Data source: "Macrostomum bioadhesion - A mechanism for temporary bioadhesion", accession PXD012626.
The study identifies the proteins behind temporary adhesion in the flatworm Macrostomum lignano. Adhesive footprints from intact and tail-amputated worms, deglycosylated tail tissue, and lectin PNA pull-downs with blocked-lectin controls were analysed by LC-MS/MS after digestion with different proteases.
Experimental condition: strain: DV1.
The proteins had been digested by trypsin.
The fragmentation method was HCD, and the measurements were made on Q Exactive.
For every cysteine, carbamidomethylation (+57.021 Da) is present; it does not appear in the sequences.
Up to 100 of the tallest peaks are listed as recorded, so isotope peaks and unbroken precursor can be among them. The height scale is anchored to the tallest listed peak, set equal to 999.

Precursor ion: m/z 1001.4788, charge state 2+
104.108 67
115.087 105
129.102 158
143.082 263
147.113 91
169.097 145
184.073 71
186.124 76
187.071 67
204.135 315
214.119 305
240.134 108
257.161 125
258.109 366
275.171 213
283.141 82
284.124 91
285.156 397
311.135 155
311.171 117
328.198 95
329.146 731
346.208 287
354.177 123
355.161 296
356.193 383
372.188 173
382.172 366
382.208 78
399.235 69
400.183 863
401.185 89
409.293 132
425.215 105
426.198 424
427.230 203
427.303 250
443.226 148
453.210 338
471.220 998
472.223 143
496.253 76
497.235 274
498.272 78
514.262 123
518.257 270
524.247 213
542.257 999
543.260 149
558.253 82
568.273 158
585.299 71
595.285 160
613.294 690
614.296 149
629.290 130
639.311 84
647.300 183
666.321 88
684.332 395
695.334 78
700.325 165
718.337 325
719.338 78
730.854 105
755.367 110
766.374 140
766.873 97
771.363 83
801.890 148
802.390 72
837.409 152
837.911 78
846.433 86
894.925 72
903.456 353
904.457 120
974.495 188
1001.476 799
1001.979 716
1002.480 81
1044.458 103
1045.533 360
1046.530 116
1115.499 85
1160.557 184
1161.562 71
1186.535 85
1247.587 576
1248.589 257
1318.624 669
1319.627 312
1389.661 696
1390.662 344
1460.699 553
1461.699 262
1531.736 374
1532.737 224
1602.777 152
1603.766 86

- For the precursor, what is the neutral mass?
  Taking the proton mass 1.00728 off the m/z and then multiplying by 2 gives 2000.943 Da.

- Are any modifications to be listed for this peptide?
  No, nothing to report.

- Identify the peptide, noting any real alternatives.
  AAADAAAAAASDAAGKAEGDAAGK - 99%

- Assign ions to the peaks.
  a2 115.087; y1-H2O 129.102; b2 143.082; y1 147.113; a3 186.124; int AD 187.071; y2 204.135; b3 214.119; y3-H2O 257.161; int AAD 258.109; y3 275.171; int AAAA 285.156; b4-H2O 311.135; y4-H2O 328.198; b4 329.146; y4 346.208; a5 372.188; b5-H2O 382.172; b5 400.183; b5 13C 401.185; y5-H2O 443.226; b6-H2O 453.210; b6 471.220; b6 13C 472.223; y12-H2O 2+ 514.262; y6 518.257; b7-H2O 524.247; b7 542.257; b7 13C 543.260; a8 585.299; b8-H2O 595.285; b8 613.294; b8 13C 614.296; y7-H2O 629.290; y7 647.300; b9-H2O 666.321; b9 684.332; y16 2+ 695.334; y8-H2O 700.325; y8 718.337; y8 13C 719.338; y17 2+ 730.854; b10 755.367; y18 2+ 766.374; y18 2+ 13C 766.873; b19 2+ 771.363; y19 2+ 801.890; y19 2+ 13C 802.390; y20 2+ 837.409; y20 2+ 13C 837.911; y9 846.433; y21 2+ 894.925; y10 903.456; y10 13C 904.457; y11 974.495; precursor 2+ 1001.476; precursor 2+ 13C 1001.979; precursor 2+ 13C2 1002.480; y12 1045.533; y12 13C 1046.530; y13 1160.557; y13 13C 1161.562; y14 1247.587; y14 13C 1248.589; y15 1318.624; y15 13C 1319.627; y16 1389.661; y16 13C 1390.662; y17 1460.699; y17 13C 1461.699; y18 1531.736; y18 13C 1532.737; y19 1602.777